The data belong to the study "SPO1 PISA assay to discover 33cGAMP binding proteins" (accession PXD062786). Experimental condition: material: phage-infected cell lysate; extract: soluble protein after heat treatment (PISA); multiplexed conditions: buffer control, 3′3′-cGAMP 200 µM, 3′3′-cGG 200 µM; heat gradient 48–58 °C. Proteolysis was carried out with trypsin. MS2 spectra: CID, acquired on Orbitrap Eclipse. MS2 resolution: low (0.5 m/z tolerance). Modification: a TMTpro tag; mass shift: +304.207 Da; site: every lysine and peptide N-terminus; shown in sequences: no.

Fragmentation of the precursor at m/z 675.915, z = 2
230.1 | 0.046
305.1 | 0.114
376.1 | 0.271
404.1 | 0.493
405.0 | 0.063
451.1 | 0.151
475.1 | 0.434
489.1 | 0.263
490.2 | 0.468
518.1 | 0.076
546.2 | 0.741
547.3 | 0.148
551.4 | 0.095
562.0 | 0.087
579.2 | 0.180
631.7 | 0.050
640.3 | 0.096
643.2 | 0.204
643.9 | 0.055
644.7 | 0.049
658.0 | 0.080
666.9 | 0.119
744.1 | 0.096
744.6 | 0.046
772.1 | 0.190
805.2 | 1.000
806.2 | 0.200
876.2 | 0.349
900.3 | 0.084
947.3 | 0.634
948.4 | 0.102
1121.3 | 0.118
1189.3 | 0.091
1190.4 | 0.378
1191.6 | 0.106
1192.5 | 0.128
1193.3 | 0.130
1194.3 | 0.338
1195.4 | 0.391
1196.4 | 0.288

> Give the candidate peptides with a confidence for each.
VAAPEQK
ID confidence: 0.99
Next best: n/a

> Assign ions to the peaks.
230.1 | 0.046 [?]
305.1 | 0.114 [?]
376.1 | 0.271 [a1]
404.1 | 0.493 [b1]
405.0 | 0.063 [b1 iso1]
451.1 | 0.151 [y1]
475.1 | 0.434 [b2]
489.1 | 0.263 [?]
490.2 | 0.468 [?]
518.1 | 0.076 [a3]
546.2 | 0.741 [b3]
547.3 | 0.148 [b3 iso1]
551.4 | 0.095 [?]
562.0 | 0.087 [?]
579.2 | 0.180 [y2]
631.7 | 0.050 [?]
640.3 | 0.096 [?]
643.2 | 0.204 [b4]
643.9 | 0.055 [?]
644.7 | 0.049 [?]
658.0 | 0.080 [?]
666.9 | 0.119 [parent-H2O^2]
744.1 | 0.096 [?]
744.6 | 0.046 [?]
772.1 | 0.190 [?]
805.2 | 1.000 [y4]
806.2 | 0.200 [y4 iso1]
876.2 | 0.349 [y5]
900.3 | 0.084 [b6]
947.3 | 0.634 [y6]
948.4 | 0.102 [y6 iso1]
1121.3 | 0.118 [?]
1189.3 | 0.091 [?]
1190.4 | 0.378 [?]
1191.6 | 0.106 [?]
1192.5 | 0.128 [?]
1193.3 | 0.130 [?]
1194.3 | 0.338 [?]
1195.4 | 0.391 [?]
1196.4 | 0.288 [?]

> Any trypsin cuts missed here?
No missed sites.

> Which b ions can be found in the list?
b1, b2, b3, b4 and b6.